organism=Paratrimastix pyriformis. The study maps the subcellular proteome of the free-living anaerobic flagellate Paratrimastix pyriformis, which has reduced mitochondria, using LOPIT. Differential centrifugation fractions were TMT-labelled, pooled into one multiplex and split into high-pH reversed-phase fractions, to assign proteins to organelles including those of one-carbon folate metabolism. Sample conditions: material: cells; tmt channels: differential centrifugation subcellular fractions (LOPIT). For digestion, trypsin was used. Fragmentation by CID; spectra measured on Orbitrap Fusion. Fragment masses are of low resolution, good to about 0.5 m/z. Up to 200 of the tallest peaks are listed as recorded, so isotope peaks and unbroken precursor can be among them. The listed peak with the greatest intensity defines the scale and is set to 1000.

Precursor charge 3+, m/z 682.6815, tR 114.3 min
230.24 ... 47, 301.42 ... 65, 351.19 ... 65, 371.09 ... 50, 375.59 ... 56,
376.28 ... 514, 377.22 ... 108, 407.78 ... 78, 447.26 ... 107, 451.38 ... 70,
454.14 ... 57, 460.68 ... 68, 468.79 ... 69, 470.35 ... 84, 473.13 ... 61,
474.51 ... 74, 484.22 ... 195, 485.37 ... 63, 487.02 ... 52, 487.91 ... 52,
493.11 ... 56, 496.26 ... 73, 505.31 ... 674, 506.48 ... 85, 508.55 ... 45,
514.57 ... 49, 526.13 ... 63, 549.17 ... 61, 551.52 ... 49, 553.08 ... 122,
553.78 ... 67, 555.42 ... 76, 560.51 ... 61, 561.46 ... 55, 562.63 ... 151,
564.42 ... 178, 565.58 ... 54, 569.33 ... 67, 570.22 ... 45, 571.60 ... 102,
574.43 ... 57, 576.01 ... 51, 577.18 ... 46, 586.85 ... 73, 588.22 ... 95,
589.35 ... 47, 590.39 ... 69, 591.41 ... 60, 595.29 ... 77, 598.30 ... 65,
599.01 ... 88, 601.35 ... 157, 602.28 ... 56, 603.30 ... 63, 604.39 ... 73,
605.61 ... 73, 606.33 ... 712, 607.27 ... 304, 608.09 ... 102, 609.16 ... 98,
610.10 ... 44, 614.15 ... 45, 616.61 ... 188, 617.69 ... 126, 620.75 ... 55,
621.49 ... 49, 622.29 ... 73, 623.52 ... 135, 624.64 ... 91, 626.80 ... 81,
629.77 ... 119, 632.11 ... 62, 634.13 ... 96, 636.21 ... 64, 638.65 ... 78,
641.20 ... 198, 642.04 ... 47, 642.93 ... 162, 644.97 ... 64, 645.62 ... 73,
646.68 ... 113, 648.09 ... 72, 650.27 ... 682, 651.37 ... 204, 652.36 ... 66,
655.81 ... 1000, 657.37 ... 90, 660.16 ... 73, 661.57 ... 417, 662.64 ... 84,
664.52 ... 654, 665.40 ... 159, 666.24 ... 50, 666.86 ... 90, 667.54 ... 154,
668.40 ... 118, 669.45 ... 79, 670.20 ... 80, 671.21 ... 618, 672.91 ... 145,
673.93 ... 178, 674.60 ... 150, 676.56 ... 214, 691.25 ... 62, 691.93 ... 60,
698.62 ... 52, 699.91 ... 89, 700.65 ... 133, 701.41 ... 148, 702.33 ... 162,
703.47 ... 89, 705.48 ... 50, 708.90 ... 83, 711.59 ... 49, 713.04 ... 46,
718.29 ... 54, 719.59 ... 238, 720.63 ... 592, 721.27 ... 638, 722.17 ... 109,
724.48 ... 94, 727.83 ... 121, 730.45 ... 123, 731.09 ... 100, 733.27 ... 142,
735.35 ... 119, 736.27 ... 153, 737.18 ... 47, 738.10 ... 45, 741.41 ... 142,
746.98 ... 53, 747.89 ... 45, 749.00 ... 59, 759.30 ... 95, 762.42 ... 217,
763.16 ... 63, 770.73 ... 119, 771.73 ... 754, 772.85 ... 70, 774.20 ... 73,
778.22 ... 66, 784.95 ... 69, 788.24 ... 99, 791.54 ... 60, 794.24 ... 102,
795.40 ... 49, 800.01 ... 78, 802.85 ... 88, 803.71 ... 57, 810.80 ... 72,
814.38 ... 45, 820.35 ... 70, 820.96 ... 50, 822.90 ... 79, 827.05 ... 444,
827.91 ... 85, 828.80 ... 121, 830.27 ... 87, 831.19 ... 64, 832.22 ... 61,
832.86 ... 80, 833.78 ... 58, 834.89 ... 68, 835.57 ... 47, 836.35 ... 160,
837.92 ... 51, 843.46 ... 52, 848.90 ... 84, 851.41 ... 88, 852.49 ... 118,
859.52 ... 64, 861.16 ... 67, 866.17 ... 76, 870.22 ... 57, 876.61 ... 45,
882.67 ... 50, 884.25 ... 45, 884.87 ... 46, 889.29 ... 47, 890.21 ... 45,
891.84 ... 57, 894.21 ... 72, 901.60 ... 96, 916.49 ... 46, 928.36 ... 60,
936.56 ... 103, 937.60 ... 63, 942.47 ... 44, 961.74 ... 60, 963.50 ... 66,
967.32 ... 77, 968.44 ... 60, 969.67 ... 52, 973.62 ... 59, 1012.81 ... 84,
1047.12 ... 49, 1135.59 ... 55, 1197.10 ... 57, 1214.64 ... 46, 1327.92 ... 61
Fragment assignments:
- y1, 376.28
- y2, 505.31
- y3, 606.33
- y4, 719.59
- y9++, 650.27
- y11++, 788.24
- b6++, 484.22
- b7++, 564.42
- b8, 1214.64
- b9++, 664.52
- b10++, 721.27
- b11++, 771.73
- y4-H2O, 701.41
- b12-H2O++, 827.05
- y1 M+1, 377.22
- y2 M+1, 506.48
- y3 M+1, 607.27
Proposed sequence: (+229.16)-ELC(+57.02)DGYC(+57.02)SLLTEK(+229.16)
Chance of being right: 99%
Share of listed intensity explained: 28%; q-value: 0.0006; Protein: Dynein heavy chain 2 (PAPYR_7518, A0ABQ8UCZ1); Residues: 3365-3377